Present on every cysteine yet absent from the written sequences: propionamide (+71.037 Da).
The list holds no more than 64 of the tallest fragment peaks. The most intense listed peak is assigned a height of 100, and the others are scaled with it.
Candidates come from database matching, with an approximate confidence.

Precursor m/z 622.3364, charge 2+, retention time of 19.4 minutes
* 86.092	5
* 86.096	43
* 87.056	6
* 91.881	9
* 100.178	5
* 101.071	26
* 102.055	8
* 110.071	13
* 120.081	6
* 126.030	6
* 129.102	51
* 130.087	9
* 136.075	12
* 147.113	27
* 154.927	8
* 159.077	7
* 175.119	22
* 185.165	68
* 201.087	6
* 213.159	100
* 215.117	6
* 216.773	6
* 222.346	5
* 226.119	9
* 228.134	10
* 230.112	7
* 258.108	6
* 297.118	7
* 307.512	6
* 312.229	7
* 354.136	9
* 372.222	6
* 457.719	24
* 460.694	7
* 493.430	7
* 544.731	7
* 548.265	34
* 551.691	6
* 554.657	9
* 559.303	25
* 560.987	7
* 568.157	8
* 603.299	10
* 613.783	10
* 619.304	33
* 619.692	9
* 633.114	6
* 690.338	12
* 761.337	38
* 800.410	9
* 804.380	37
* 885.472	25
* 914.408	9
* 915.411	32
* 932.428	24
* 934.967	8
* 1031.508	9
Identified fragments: imm. L/I = 86.10; imm. N = 87.06; imm. Q = 101.07; imm. E = 102.06; y1-H2O = 129.10; y1-NH3 = 130.09; y1 = 147.11; a2 = 185.17; b2 = 213.16; int. VQ = 228.13; int. QE-CO = 230.11; int. QE = 258.11; b3 = 312.23; y9-H2O(2+) = 457.72; y5 = 548.27; y6 = 619.30; y7 = 690.34; y8 = 804.38; y9-NH3 = 915.41; y9 = 932.43; y10 = 1031.51
Rank 1: VLVQNAAGSQEK (99%)
Modified residues: none; Chemical formula: C52H90N16O19; Precursor error: +1.2 ppm; Matched intensity: 62%; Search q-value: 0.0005; Protein: Talin-1 (TLN1, Q9Y490); Location: 2032-2043; Neutral mass: 1242.658 Da

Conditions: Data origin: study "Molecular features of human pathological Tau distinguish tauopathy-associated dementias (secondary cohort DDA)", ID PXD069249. Biological source: Homo sapiens. Experimental condition: material: brain tissue, Brodmann area 39; extract: sarkosyl-insoluble fraction; clinical group: corticobasal degeneration. The peptides result from digestion with trypsin. Instrument: Q Exactive HF, HCD.